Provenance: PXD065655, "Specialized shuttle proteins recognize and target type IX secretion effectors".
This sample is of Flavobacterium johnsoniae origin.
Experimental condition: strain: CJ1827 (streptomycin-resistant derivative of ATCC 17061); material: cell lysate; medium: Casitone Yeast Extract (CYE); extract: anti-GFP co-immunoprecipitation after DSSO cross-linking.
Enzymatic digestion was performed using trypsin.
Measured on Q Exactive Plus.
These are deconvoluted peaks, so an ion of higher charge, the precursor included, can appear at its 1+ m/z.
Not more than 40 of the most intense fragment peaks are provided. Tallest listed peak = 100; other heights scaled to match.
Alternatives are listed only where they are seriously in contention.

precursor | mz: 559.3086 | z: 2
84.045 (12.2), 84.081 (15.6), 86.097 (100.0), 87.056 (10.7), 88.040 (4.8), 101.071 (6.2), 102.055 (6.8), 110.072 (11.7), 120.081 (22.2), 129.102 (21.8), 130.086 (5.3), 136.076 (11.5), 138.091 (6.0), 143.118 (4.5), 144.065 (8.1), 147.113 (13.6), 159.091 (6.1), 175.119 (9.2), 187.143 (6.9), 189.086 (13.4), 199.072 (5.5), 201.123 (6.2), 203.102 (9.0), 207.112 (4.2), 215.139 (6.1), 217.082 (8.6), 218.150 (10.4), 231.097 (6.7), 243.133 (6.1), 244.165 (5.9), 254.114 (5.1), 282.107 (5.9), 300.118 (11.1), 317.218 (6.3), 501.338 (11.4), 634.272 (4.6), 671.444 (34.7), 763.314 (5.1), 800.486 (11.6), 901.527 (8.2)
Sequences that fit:
1. DTTEGILAVAK	99%
Elemental formula: C48H84N12O18; Precursor mass error: -0.0 ppm; Explained intensity: 69%; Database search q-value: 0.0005; Observed mass: 1116.603 Da; Residues whose order the peaks leave open: D1-T2, G5-I6, L7-A8
Fragment ions: imm E-H2O 84.045; imm K-NH3 84.081; imm L/I 86.097; a1 88.040; imm E 102.055; y1-H2O 129.102; y1-NH3 130.086; y1 147.113; a2 189.086; b2-H2O 199.072; y2-NH3 201.123; int. TT 203.102; b2 217.082; y2 218.150; int. TE 231.097; b3-H2O 300.118; y3 317.218; y5 501.338; y7 671.444; y8 800.486; y9 901.527